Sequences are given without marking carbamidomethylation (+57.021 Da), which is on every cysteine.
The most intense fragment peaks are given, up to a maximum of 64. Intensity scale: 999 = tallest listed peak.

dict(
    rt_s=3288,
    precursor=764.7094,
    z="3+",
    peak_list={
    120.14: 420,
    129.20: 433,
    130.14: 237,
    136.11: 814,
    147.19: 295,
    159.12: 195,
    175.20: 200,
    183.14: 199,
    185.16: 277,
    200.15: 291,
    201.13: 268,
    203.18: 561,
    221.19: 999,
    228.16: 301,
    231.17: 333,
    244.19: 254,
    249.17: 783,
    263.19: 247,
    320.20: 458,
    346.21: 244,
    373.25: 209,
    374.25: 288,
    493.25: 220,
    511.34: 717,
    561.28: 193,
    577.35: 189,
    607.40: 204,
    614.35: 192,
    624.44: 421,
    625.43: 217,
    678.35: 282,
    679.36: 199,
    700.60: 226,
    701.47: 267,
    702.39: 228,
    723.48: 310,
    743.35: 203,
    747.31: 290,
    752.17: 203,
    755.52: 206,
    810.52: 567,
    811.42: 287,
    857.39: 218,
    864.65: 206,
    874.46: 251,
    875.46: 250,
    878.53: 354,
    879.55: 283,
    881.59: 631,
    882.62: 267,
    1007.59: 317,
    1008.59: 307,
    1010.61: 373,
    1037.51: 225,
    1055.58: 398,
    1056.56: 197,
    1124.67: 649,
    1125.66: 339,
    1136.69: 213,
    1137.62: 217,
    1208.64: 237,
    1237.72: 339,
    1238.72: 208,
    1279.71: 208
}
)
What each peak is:
* 147.19 = y1
* 374.25 = y3
* 511.34 = y4
* 624.44 = y5
* 723.48 = y6
* 810.52 = y7
* 881.59 = y8
* 1010.61 = y9
* 1124.67 = y10
* 1237.72 = y11
* 577.35 = y15^3
* 231.17 = b2
* 346.21 = b3
* 493.25 = b4
* 678.35 = b6
* 1055.58 = b9
* 129.20 = y1-18
* 607.40 = y5-17
* 874.46 = b8-18
* 1037.51 = b9-18
* 203.18 = a2
* 136.11 = Imm-Y
* 625.43 = y5+i
* 811.42 = y7+i
* 882.62 = y8+i
* 1056.56 = b9+i
* 1125.66 = y10+i
* 1238.72 = y11+i
Hits:
* TEDM(ox)ANLTYLNEASVIHNLK | firm
Formula: C98H158N26O35S
Theoretical neutral mass: 2291.1104 Da
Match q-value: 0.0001
Residues whose order the peaks leave open: T1-E2, L7-Y9, N18-L19

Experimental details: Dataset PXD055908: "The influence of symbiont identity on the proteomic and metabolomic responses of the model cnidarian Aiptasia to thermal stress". Sample origin: Exaiptasia diaphana. Recorded for this sample: material: host tissue fraction (symbionts removed). The protease here was trypsin. Instrument: Orbitrap Fusion Lumos; fragmentation: HCD. Expect fragment mass errors of up to 0.5 m/z.